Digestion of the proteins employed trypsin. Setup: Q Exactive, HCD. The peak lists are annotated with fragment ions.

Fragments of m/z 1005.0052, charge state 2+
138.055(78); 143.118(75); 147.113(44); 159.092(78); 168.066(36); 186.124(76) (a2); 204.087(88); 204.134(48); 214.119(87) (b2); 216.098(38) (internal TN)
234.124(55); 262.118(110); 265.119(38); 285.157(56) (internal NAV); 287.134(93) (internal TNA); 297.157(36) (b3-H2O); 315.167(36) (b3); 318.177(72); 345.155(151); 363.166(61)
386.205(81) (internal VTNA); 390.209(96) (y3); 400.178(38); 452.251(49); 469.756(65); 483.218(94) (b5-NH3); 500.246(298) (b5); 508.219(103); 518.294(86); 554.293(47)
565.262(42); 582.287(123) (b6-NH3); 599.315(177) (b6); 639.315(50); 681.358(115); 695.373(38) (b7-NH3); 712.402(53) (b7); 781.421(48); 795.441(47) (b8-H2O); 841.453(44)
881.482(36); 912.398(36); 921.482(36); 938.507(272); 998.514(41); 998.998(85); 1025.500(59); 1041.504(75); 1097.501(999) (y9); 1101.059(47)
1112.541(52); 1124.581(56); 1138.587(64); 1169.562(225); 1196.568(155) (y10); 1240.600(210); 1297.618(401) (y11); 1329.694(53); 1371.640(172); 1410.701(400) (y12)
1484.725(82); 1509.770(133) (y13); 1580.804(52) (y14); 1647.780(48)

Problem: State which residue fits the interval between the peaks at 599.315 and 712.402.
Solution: The spacing of 113.087 matches leucine or isoleucine (L/I), whose residue mass is 113.084.

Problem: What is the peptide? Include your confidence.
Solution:
1. NVTNAVITVPAYFNDSQR (99%)
Probable co-eluting peptide: NFTYLMAGAC[Carbamidomethyl]TVGTAYAAK (2+, m/z 1005.48): 147.113 y1, 262.118 b2, 363.166 b3, 452.251 y4, 639.315 b5, 681.358 y7, 1041.504 y10, 1112.541 y11, 1169.562 y12, 1240.600 y13, 1371.640 y14, 1484.725 y15, 1647.780 y16